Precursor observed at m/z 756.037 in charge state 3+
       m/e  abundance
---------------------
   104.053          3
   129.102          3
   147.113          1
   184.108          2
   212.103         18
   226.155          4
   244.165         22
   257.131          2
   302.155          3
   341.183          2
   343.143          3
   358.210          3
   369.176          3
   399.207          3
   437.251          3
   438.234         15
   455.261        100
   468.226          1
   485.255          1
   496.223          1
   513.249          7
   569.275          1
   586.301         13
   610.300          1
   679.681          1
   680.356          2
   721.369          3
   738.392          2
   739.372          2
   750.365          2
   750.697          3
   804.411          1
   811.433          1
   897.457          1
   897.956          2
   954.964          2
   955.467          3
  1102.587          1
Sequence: NDKDGDYVEKGQLEGSRDLK
Estimated probability: 90%
Alternatives: none in contention
Mods: none
Formula: C94H152N28O37
Calculated monoisotopic mass: 2265.0873 Da
Explained intensity: 10%
Bonds covered: 8 of 19
Taxon: Akkermansia muciniphila
Fragment ions: 147.113 [y1], 804.411 [y7], 1102.587 [y10], 680.356 [y12 2+], 811.433 [y14 2+], 897.457 [y16 2+], 954.964 [y17 2+], 679.681 [y18 3+], 129.102 [y1-H2O], 750.365 [parent-NH3 3+], 750.697 [parent-NH3 3+ isotope], 897.956 [y16 2+ isotope], 955.467 [y17 2+ isotope]

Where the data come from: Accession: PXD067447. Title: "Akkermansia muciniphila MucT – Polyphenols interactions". Species sampled: Akkermansia muciniphila ATCC BAA-835. Recorded for this sample: strain: MucT (ATCC BAA-835); material: cells; medium: basal medium; treatment: vehicle control; time: 12 h. Cleavage enzyme: trypsin. Acquisition: HCD on Orbitrap Exploris 480.